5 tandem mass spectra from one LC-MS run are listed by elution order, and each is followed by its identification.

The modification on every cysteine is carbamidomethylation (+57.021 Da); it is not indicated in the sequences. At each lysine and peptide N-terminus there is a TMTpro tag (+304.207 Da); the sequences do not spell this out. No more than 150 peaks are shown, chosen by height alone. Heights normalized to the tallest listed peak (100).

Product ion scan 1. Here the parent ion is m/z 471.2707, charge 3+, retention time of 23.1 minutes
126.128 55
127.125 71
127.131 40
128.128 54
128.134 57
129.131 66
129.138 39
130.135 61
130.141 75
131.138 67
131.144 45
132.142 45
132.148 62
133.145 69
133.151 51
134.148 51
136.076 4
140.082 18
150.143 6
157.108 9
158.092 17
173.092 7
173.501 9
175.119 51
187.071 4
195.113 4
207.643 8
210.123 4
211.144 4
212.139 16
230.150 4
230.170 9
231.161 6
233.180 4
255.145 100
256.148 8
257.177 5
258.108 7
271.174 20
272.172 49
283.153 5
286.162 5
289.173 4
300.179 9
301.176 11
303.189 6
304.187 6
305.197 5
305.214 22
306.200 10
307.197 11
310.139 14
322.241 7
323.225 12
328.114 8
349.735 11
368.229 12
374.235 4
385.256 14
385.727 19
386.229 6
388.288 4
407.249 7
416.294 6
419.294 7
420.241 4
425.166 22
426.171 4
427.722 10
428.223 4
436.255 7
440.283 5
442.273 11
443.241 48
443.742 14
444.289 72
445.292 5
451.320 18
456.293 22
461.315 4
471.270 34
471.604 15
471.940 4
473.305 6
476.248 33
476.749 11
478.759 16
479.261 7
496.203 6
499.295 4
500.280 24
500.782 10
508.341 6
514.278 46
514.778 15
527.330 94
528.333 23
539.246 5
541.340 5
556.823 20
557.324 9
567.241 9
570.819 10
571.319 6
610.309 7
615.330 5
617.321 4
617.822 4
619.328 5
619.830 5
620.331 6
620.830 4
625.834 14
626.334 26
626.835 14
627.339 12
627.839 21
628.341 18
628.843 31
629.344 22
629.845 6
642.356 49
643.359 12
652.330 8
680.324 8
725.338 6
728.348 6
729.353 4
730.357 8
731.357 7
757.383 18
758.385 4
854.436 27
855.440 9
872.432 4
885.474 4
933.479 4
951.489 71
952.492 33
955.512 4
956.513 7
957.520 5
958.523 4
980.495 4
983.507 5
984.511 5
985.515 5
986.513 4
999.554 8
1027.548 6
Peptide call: RPPDDAALPR
Assignment confidence: 99%
Molecular formula: C55[13C]7H103N17[15N]2O18
Mass error: -0.1 ppm
Cleavages seen: 9 of 9
Stretches of unproven order: none
Labelled peaks: 255.145 y2-NH3; 527.330 y5; 130.141 reporter ion; 127.125 reporter ion; 951.489 y9; 133.145 reporter ion; 131.138 reporter ion; 129.131 reporter ion; 132.148 reporter ion; 130.135 reporter ion; 128.134 reporter ion; 126.128 reporter ion; 128.128 reporter ion; 175.119 y1; 133.151 reporter ion; 134.148 reporter ion; 272.172 y2; 642.356 y6; 443.241 b5++; 514.278 b7++; 131.144 reporter ion; 132.142 reporter ion; 127.131 reporter ion; 129.138 reporter ion; 471.270 p+++; 476.248 y9++; 952.492 y9 isotope; 854.436 y8; 528.333 y5 isotope; 425.166 internal PPDD; 305.214 intact tag; 456.293 y4; 271.174 b2-NH3++; 385.727 b4++; 757.383 y7; 158.092 y1-NH3; 478.759 b6++; 471.604 p+++ isotope; 514.778 b7++ isotope; 443.742 b5++ isotope; 385.256 y3; 310.139 internal PPD; 643.359 y6 isotope; 368.229 y3-NH3; 476.749 y9++ isotope; 427.722 y8++; 570.819 b8++; 855.440 y8 isotope; 567.241 internal PPDDAA; 157.108 y1-H2O; 256.148 y2-NH3 isotope; 328.114 internal PDD; 999.554 a7; 956.513 b6; 258.108 internal DAA; 479.261 b6++ isotope; 231.161 b1++; 1027.548 b7; 496.203 internal PPDDA; 571.319 b8++ isotope; 386.229 b4++ isotope; 541.340 b2-NH3; 957.520 b6 isotope; 885.474 b5; 471.940 p+++ 2nd isotope; 933.479 y9-H2O; 758.385 y7 isotope; 195.113 internal PP; 187.071 internal DA; 211.144 internal LP; 461.315 b1; 428.223 y8++ isotope; 958.523 b6 2nd isotope; 426.171 internal PPDD isotope

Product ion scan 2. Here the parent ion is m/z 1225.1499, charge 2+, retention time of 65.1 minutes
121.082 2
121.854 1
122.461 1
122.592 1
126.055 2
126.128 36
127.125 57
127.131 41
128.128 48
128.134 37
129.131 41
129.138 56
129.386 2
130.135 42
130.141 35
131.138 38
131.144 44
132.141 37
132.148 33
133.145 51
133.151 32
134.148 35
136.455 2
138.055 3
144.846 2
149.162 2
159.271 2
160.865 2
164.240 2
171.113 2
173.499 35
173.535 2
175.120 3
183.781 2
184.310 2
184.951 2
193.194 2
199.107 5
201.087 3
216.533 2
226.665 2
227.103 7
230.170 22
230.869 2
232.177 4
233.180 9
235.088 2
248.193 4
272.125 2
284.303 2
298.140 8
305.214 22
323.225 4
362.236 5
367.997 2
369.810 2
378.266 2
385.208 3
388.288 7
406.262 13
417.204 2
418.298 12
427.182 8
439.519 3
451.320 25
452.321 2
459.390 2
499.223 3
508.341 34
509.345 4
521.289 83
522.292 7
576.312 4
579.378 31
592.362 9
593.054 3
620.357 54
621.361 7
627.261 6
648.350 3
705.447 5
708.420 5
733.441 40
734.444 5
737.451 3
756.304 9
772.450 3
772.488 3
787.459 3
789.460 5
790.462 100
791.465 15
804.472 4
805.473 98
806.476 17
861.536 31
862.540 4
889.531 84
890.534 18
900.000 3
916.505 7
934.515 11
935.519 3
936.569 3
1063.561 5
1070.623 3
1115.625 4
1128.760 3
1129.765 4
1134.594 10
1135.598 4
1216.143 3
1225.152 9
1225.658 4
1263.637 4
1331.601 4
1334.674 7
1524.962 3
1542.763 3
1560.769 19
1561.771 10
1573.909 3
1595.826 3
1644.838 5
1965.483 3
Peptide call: TDVLGVPEAEAEEPEAGK
Assignment confidence: 99%
Molecular formula: C94[13C]14H175N21[15N]4O38
Mass error: -1.2 ppm
Cleavages seen: 16 of 17
Stretches of unproven order: P7-E8
Labelled peaks: 790.462 b5; 805.473 y5; 889.531 b6; 521.289 b2; 127.125 reporter ion; 129.138 reporter ion; 620.357 b3; 133.145 reporter ion; 128.128 reporter ion; 131.144 reporter ion; 130.135 reporter ion; 127.131 reporter ion; 129.131 reporter ion; 733.441 b4; 131.138 reporter ion; 128.134 reporter ion; 132.141 reporter ion; 126.128 reporter ion; 130.141 reporter ion; 134.148 reporter ion; 508.341 y2; 132.148 reporter ion; 133.151 reporter ion; 579.378 y3; 861.536 a6; 451.320 y1; 305.214 intact tag; 1560.769 y12; 890.534 b6 isotope; 806.476 y5 isotope; 791.465 b5 isotope; 406.262 b1; 934.515 y6; 1134.594 y8; 1561.771 y12 isotope; 1225.152 p++; 592.362 a3; 298.140 internal PEA; 427.182 internal PEAE; 1334.674 y10; 621.361 b3 isotope; 227.103 internal PE; 522.292 b2 isotope; 916.505 y6-H2O; 627.261 internal PEAEAE; 199.107 internal PE-CO; 734.444 b4 isotope; 1063.561 y7; 705.447 a4; 708.420 y4; 1644.838 b13; 862.540 a6 isotope; 509.345 y2 isotope; 1115.625 b8; 1263.637 y9; 1135.598 y8 isotope; 1225.658 p++ isotope; 935.519 y6 isotope; 772.450 b5-H2O; 787.459 y5-H2O; 201.087 internal EA; 385.208 internal DVLG; 1542.763 y12-H2O; 1216.143 p-H2O++; 452.321 y1 isotope; 378.266 a1; 171.113 internal LG; 272.125 internal AEA

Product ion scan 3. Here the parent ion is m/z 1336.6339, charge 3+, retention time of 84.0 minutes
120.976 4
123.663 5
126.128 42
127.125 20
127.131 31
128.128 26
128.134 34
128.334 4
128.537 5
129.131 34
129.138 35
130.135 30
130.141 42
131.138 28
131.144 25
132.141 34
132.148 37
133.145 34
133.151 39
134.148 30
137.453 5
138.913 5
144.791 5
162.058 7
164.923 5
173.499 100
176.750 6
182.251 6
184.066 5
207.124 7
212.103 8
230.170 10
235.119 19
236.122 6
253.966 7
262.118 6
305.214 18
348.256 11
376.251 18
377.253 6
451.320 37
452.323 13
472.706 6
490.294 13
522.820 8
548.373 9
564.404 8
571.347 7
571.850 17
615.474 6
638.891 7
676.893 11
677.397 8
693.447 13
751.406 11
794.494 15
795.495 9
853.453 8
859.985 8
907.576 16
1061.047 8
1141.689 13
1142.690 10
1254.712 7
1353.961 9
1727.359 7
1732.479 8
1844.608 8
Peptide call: ANFNTCTECQSTVCSLCGFNPNPHLTEIK
Assignment confidence: 90%
Molecular formula: C157[13C]14H269N43[15N]4O55S4
Mass error: -3.3 ppm
Cleavages seen: 11 of 28
Stretches of unproven order: F3-N4, T5-N20, P21-N22
Labelled peaks: 126.128 reporter ion; 130.141 reporter ion; 133.151 reporter ion; 132.148 reporter ion; 451.320 y1; 129.138 reporter ion; 133.145 reporter ion; 128.134 reporter ion; 129.131 reporter ion; 132.141 reporter ion; 127.131 reporter ion; 134.148 reporter ion; 130.135 reporter ion; 131.138 reporter ion; 128.128 reporter ion; 131.144 reporter ion; 127.125 reporter ion; 305.214 intact tag; 376.251 b1; 907.576 y5; 794.494 y4; 693.447 y3; 1141.689 y7; 452.323 y1 isotope; 490.294 b2; 676.893 y9++; 348.256 a1; 751.406 b4; 1142.690 y7 isotope; 795.495 y4 isotope; 564.404 y2; 677.397 y9++ isotope; 522.820 y6++; 571.347 y7++; 377.253 b1 isotope

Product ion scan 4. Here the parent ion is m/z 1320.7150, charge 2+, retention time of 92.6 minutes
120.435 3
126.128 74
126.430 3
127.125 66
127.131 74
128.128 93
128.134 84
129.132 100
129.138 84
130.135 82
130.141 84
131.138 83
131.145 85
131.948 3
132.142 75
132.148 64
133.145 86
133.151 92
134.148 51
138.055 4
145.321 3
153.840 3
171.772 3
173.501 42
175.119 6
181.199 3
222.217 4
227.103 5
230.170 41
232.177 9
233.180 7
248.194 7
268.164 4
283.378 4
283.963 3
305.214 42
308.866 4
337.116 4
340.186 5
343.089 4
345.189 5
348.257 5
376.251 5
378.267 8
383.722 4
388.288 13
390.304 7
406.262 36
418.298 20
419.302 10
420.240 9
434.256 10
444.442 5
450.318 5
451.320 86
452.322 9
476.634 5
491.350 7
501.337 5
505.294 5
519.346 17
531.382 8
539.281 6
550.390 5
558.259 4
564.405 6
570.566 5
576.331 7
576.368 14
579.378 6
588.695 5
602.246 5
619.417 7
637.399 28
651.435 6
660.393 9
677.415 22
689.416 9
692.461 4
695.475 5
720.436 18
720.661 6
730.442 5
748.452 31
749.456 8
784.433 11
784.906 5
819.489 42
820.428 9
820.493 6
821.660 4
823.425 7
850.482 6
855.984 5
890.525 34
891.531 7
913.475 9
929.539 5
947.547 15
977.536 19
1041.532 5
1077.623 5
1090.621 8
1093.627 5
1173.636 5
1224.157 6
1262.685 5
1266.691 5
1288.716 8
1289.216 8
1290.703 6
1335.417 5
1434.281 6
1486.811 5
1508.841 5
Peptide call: TLGTAAAGPELAELQEM(ox)WK
Assignment confidence: 99%
Molecular formula: C105[13C]14H192N24[15N]4O36S
Mass error: +1.1 ppm
Cleavages seen: 15 of 18
Stretches of unproven order: P9-E10, L11-E13
Labelled peaks: 129.132 reporter ion; 128.128 reporter ion; 133.151 reporter ion; 133.145 reporter ion; 451.320 y1; 131.145 reporter ion; 128.134 reporter ion; 130.141 reporter ion; 129.138 reporter ion; 131.138 reporter ion; 130.135 reporter ion; 132.142 reporter ion; 127.131 reporter ion; 126.128 reporter ion; 127.125 reporter ion; 132.148 reporter ion; 134.148 reporter ion; 305.214 intact tag; 819.489 b6; 406.262 b1; 890.525 b7; 748.452 b5; 637.399 y2; 677.415 b4; 977.536 y5-CH4SO; 720.436 y3-CH4SO; 519.346 b2; 947.547 b8; 576.368 b3; 784.433 y3; 452.322 y1 isotope; 913.475 y4; 1289.216 p-CH4SO++ isotope; 749.456 b5 isotope; 378.267 a1; 1090.621 y6-CH4SO; 1288.716 p-CH4SO++; 891.531 b7 isotope; 491.350 a2; 820.493 b6 isotope; 1290.703 y8-CH4SO; 1041.532 y5; 340.186 internal PEL; 501.337 b2-H2O; 730.442 b5-H2O; 227.103 internal PE; 1173.636 b10; 1486.811 b13; 929.539 b8-H2O

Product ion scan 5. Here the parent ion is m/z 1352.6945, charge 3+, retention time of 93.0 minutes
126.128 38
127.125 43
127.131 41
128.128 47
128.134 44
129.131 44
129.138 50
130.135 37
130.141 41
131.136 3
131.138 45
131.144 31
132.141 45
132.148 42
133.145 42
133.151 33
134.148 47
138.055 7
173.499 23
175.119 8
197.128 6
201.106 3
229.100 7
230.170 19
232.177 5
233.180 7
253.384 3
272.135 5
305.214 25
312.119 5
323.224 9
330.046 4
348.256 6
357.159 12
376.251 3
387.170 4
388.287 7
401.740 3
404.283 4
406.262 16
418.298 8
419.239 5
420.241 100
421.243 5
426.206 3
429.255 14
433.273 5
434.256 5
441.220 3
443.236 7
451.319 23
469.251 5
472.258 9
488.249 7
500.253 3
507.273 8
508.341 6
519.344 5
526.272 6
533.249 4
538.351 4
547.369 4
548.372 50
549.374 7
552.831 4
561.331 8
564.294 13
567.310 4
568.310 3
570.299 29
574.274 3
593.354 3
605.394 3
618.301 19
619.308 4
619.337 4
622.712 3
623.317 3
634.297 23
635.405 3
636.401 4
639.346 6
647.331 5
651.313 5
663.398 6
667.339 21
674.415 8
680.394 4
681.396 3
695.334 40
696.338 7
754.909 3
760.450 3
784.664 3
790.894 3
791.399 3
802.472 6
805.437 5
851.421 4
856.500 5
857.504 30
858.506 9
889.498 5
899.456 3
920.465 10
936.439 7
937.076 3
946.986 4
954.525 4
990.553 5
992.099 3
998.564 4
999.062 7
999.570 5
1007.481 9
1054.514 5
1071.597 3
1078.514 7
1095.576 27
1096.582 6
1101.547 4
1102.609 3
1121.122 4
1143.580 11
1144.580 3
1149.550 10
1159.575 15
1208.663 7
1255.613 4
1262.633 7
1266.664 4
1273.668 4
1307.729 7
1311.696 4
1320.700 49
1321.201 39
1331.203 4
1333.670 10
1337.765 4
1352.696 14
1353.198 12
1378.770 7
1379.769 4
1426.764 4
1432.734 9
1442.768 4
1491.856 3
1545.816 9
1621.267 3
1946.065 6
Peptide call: QQLQSTFEGQEIPMTGIPMQPVYQYPPDPK
Assignment confidence: 90%
Molecular formula: C171[13C]14H285N39[15N]4O54S2
Mass error: -1.3 ppm
Cleavages seen: 13 of 29
Stretches of unproven order: F7-E8, G9-V22, Y23-Y25
Labelled peaks: 548.372 y2; 129.138 reporter ion; 128.128 reporter ion; 134.148 reporter ion; 132.141 reporter ion; 131.138 reporter ion; 129.131 reporter ion; 128.134 reporter ion; 127.125 reporter ion; 132.148 reporter ion; 133.145 reporter ion; 130.141 reporter ion; 127.131 reporter ion; 126.128 reporter ion; 130.135 reporter ion; 133.151 reporter ion; 131.144 reporter ion; 857.504 y5; 305.214 intact tag; 451.319 y1; 429.255 y5++; 1352.696 p+++; 858.506 y5 isotope; 674.415 b3; 561.331 b2; 549.374 y2 isotope; 802.472 b4; 663.398 y3; 990.553 b6; 433.273 b1; 889.498 b5; 1311.696 y8; 1266.664 b8; 131.136 reporter ion; 760.450 y4

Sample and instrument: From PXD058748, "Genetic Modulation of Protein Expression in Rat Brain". Source species: Rattus norvegicus. Conditions of this sample: material: whole brain. The digestion used trypsin. The measurements used Orbitrap Fusion as the mass spectrometer and HCD for fragmentation.